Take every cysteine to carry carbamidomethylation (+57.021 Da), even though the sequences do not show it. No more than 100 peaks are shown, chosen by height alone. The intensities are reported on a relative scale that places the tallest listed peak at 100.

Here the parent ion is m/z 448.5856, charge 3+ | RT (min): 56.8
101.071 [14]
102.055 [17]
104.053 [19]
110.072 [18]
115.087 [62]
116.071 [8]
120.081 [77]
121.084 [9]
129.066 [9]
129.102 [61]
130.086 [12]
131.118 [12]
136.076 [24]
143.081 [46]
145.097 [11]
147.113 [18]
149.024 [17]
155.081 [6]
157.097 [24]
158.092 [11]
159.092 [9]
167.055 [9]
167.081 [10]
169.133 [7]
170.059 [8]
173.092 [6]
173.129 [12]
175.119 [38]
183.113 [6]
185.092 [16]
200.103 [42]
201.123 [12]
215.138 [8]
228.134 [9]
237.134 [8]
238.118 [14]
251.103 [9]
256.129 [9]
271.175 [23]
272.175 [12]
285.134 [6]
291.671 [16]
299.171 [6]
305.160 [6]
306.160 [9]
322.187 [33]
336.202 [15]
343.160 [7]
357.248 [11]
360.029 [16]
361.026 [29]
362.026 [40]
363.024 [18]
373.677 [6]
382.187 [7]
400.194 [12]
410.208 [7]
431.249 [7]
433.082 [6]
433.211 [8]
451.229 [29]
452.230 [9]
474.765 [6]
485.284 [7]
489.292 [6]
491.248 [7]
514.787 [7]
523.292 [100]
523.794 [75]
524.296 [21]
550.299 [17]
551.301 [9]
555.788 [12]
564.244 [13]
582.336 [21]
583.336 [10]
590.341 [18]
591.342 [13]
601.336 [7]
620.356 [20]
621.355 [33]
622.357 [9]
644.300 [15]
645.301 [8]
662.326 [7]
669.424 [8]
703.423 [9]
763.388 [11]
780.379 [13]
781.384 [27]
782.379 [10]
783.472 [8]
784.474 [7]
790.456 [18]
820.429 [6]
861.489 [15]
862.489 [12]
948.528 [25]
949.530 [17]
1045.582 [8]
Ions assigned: a2 (115.087) | y1-H2O (129.102) | y1-NH3 (130.086) | b2 (143.081) | y1 (147.113) | imm W (159.092) | b3 (200.103) | int. AGV (228.134) | int. PSA-H2O (238.118) | int. PSA (256.129) | a4 (271.175) | b4 (299.171) | int. PSAS (343.160) | y7^2+ (431.249) | y8^2+ (474.765) | y3 (489.292) | y9^2+ (523.292) | y9^2+ M+1 (523.794) | y9^2+ M+2 (524.296) | y4 (590.341) | y4 M+1 (591.342) | y11^2+ (601.336) | y5 (703.423) | y6 (790.456) | y7 (861.489) | y7 M+1 (862.489) | y8 (948.528) | y8 M+1 (949.530) | y9 (1045.582)
Candidate peptides:
* AAGVPSASITWRK 99%
Mods: none
Elemental formula: C60H98N18O17
Precursor mass error: -0.6 ppm
Cleavages seen: 10 of 12
Protein match: Basement membrane-specific heparan sulfate proteoglycan core protein (Hspg2, Q05793)
Location: 1978-1990

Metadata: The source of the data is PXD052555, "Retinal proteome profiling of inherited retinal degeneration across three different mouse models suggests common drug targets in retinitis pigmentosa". This sample is of Mus musculus origin. Experimental condition: material: retina; genotype: Pde6b rd10 homozygous; health: retinitis pigmentosa model; time: postnatal day 38; setting: dark rearing to postnatal day 28, then cyclic light rearing for 9 days; sex: male. Proteins were cut into peptides with trypsin. Spectra from Q Exactive, fragmentation method HCD.